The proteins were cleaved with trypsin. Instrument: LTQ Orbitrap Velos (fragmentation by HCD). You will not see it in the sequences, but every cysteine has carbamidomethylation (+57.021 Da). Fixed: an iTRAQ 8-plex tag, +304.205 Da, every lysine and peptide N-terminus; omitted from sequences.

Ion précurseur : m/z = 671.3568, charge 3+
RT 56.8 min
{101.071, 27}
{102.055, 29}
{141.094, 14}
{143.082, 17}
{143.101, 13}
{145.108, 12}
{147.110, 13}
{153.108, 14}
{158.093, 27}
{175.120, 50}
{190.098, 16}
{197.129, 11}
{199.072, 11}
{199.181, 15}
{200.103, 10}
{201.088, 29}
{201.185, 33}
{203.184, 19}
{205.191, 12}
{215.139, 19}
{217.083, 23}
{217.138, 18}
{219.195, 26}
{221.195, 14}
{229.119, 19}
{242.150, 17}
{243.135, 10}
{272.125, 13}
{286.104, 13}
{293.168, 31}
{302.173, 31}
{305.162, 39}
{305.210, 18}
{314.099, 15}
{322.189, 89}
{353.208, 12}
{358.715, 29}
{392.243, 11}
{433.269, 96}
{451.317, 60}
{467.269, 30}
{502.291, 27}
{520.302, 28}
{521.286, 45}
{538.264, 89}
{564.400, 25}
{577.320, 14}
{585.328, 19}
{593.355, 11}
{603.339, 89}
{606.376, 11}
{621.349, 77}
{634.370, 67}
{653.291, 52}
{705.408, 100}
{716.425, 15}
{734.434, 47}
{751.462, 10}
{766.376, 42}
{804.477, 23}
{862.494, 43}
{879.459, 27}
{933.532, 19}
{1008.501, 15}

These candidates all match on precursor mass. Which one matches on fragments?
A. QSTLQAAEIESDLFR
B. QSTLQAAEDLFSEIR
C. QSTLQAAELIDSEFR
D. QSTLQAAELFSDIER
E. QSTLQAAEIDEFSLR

Option C: QSTLQAAELIDSEFR.

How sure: very high, 99%
Peaks accounted for:
101.071 imm. Q
102.055 imm. E
143.082 int AA
158.093 y1-NH3
175.120 y1
197.129 int TL-H2O
199.072 int SE-H2O
200.103 int QA
201.088 int AE
215.139 int TL
217.083 int SE
229.119 int ID
242.150 int LQ
243.135 int EL
272.125 int AAE
302.173 int STL
305.162 y2-NH3
305.210 intact tag
322.189 y2
433.269 b1
502.291 b2-H2O
520.302 b2
538.264 y4
593.355 a3
603.339 b3-H2O
621.349 b3
653.291 y5
716.425 b4-H2O
734.434 b4
766.376 y6
862.494 b5
879.459 y7
933.532 b6
1008.501 y8